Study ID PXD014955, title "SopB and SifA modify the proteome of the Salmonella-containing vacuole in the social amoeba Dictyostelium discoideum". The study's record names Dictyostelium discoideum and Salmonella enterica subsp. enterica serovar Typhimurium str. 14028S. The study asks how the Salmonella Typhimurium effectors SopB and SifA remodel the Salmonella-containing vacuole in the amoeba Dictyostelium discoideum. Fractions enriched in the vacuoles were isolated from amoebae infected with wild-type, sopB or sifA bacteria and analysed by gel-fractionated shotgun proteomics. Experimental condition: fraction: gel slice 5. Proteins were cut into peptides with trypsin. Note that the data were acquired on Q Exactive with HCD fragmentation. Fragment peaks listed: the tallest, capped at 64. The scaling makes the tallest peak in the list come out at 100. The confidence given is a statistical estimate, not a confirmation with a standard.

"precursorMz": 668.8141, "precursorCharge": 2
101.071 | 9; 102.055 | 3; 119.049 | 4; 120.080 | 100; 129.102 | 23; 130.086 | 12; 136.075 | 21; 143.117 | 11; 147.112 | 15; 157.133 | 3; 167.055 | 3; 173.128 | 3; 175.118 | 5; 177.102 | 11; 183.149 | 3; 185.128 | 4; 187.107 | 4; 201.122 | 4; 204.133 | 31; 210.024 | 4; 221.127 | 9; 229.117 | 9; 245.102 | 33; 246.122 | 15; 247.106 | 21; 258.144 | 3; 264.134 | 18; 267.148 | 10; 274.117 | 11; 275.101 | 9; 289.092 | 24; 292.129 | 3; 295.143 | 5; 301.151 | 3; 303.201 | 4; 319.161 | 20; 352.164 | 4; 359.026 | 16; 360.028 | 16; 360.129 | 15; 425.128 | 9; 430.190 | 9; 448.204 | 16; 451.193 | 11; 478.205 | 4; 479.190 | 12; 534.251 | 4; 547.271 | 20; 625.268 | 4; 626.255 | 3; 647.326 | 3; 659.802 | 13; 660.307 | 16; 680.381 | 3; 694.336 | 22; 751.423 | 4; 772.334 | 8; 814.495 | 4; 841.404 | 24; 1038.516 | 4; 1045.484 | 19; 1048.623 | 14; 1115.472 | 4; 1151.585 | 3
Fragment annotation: a1 at 101.071 | imm. E at 102.055 | imm. F at 120.080 | y1-H2O at 129.102 | y1-NH3 at 130.086 | imm. Y at 136.075 | y1 at 147.112 | y2-NH3 at 187.107 | int. VE-CO at 201.122 | y2 at 204.133 | int. VE at 229.117 | a2 at 264.134 | int. FF-CO at 267.148 | b2-H2O at 274.117 | b2-NH3 at 275.101 | b2 at 292.129 | int. FF at 295.143 | y3-H2O at 301.151 | y3 at 319.161 | int. GFF at 352.164 | y4-H2O at 430.190 | y4 at 448.204 | b4-H2O at 478.205 | b4-NH3 at 479.190 | y5 at 547.271 | b5-H2O at 625.268 | b5-NH3 at 626.255 | p-H2O(2+) at 659.802 | p-NH3(2+) at 660.307 | y6 at 694.336 | b6-H2O at 772.334 | y7 at 841.404 | y9 at 1045.484 | b9-H2O at 1115.472
ID: QYGFFFVEDGK
Estimated probability: 99%
Modified residues: none
Chemical formula: C65H85N13O18
Calculated monoisotopic mass: 1335.6136 Da
Precursor error: +0.1 ppm
Share of listed intensity explained: 65%
Species: Dictyostelium discoideum
Observed mass: 1335.614 Da
Order taken from the database: Q1-Y2, G3-F4